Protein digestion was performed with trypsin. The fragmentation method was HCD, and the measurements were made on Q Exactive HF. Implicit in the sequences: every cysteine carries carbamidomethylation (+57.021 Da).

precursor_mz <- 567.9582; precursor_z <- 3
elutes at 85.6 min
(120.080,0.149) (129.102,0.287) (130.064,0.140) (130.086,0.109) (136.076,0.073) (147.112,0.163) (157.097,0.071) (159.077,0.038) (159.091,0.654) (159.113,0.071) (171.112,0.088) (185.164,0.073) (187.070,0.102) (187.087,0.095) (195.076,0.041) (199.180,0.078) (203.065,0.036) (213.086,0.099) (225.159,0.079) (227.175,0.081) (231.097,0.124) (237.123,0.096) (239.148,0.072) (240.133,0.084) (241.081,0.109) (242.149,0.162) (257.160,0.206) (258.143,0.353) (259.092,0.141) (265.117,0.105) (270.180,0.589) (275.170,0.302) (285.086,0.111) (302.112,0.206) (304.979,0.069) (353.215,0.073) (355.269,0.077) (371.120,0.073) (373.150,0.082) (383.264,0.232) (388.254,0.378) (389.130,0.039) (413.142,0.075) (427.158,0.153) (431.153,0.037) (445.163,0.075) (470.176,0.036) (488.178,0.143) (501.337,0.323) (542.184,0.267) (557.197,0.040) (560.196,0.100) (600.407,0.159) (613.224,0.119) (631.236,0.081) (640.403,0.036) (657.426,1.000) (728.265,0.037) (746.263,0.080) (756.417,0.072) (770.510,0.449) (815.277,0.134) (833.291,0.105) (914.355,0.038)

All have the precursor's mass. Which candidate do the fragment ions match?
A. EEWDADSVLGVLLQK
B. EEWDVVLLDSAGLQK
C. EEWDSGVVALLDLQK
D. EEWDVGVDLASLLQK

A - EEWDADSVLGVLLQK. Matched b and y ions: 12 for A, 6 for B, 6 for C and 7 for D.

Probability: 0.99
Explained peaks:
- y6, 657.426
- imm(W), 159.091
- internal-VLG, 270.180
- y7, 770.510
- y3, 388.254
- y2-NH3, 258.143
- y4, 501.337
- y2, 275.170
- y1-H2O, 129.102
- b4-H2O, 542.184
- internal-LGVL, 383.264
- y2-H2O, 257.160
- internal-WD, 302.112
- y1, 147.112
- internal-LQ, 242.149
- y5, 600.407
- b3-H2O, 427.158
- internal-WDAD, 488.178
- b2, 259.092
- b7-H2O, 815.277
- a2, 231.097
- b5-H2O, 613.224
- b2-H2O, 241.081
- y1-NH3, 130.086
- b7, 833.291
- internal-DA, 187.070
- b4, 560.196
- internal-LG, 171.112
- internal-WDA, 373.150
- internal-LL, 227.175
- b5, 631.236
- b6, 746.263
- internal-LL-CO, 199.180
- internal-EWD-H2O, 413.142
- internal-GV, 157.097
- internal-DADS, 389.130
- b8-H2O, 914.355
- internal-DA-CO, 159.077
- internal-EWD, 431.153
- y6-NH3, 640.403
- internal-DS, 203.065